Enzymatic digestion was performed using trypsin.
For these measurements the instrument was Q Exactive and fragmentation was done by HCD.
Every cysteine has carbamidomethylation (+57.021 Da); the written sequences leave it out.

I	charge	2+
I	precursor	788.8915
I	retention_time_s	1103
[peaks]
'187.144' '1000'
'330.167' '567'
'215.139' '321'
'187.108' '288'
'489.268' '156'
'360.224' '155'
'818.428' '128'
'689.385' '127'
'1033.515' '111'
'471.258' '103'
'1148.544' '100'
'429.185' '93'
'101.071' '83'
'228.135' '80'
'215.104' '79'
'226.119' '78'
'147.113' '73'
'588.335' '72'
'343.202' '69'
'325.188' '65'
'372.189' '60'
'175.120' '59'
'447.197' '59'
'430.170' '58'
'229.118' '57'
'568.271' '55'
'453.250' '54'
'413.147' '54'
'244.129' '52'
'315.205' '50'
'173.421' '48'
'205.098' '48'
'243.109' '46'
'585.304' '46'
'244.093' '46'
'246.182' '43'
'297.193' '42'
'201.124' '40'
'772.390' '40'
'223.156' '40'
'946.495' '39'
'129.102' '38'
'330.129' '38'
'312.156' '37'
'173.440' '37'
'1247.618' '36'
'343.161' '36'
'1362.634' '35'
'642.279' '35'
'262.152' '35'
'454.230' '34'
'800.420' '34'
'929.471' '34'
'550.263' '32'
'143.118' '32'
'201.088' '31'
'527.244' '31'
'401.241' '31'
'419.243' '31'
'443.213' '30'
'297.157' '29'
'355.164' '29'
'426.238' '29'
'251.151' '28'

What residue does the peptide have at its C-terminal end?
Lysine, written K.

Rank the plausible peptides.
TLDVDSQETVENVK
How sure: high, 99%

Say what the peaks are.
147.113 y1; 246.182 y2; 360.224 y3; 489.268 y4; 588.335 y5; 689.385 y6; 818.428 y7; 946.495 y8; 1033.515 y9; 1148.544 y10; 1247.618 y11; 1362.634 y12; 215.139 b2; 330.167 b3; 129.102 y1-H2O; 343.202 y3-NH3; 471.258 y4-H2O; 800.420 y7-H2O; 312.156 b3-H2O; 187.144 a2; 187.108 DV-CO internal; 201.124 TV internal; 215.104 DV internal; 229.118 LD internal; 244.093 EN internal; 330.129 DVD internal; 343.161 VEN internal; 443.213 LDVD internal; 101.071 Q immonium

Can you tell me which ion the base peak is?
m/z 187.144 is labelled a2, which refers to the first 2 residues (TL), charge 1+, minus CO.